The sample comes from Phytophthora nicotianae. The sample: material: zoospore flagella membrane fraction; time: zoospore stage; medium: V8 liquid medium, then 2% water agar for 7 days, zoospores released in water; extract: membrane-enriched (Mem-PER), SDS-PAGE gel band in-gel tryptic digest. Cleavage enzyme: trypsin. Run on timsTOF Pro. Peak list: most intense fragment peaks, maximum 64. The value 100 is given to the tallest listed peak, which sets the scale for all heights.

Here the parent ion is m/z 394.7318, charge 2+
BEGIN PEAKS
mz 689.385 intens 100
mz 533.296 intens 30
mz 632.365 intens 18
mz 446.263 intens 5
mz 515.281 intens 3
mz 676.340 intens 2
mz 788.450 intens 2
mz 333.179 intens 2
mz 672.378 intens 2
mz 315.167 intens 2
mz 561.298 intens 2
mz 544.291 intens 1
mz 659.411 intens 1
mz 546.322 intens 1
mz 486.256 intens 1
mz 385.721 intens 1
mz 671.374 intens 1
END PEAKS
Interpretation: VGVSLEGK
P(correct): 99%
Formula: C34H61N9O12; Theoretical neutral mass: 787.4440 Da; Share of listed intensity explained: 92%; Bond coverage: 5 of 7; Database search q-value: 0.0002; Observed mass: 787.449 Da; Order not fixed by the main ion series: E6-K8
Interpreted peaks: 315.167 (y(3)-H2O), 333.179 (y(3)), 446.263 (y(4)), 515.281 (y(5)-H2O), 533.296 (y(5)), 632.365 (y(6)), 671.374 (y(7)-H2O), 689.385 (y(7))